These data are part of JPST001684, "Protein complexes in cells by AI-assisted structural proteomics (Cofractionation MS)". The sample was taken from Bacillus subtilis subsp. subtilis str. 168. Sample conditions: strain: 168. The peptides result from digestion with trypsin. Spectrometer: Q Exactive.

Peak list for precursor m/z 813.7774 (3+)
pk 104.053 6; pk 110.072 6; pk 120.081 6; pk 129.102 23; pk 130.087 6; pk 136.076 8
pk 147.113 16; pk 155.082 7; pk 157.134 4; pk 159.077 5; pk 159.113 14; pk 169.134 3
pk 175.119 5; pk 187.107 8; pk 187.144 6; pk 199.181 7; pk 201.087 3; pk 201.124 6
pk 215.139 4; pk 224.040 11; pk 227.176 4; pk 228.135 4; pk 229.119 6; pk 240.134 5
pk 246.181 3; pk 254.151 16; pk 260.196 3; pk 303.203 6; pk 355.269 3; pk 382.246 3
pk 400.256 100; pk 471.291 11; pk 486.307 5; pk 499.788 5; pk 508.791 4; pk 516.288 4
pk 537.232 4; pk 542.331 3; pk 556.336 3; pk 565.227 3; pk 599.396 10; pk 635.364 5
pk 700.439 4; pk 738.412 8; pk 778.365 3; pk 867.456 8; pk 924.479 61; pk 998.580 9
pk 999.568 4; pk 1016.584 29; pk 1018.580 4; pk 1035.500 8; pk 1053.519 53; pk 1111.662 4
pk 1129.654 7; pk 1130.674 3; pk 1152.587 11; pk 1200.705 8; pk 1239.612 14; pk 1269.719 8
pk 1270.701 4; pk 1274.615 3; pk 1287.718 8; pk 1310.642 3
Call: KLLMLTTGGTIASVEGEN(-nh3)GLAPGVK
Estimated confidence: 0.70
Matched peaks:
147.11,y1+
246.18,y2+
303.20,y3+
400.26,y4+
471.29,y5+
738.41,y8+
867.46,y9+
924.48,y10+
1053.52,y11+
1152.59,y12+
1239.61,y13+
1310.64,y14+
355.27,b3+
486.31,b4+
599.40,b5+
700.44,b6+
1016.58,b10+
508.79,b10++
1129.65,b11+
1200.71,b12+
1287.72,b13+
129.10,y1-H2O+
130.09,y1-NH3+
382.25,y4-H2O+
1035.50,y11-H2O+
169.13,b3-H2O++
998.58,b10-H2O+
999.57,b10-NH3+
499.79,b10-H2O++
1111.66,b11-H2O+
556.34,b11-H2O++
1269.72,b13-H2O+
1270.70,b13-NH3+
635.36,b13-H2O++
155.08,int PG
159.08,int TG
159.11,int SV-CO
187.11,int SV
187.14,int LT-CO
199.18,int LL-CO
201.12,int VE-CO
215.14,int LT
227.18,int LL
229.12,int VE
254.15,int PGV
104.05,Imm-M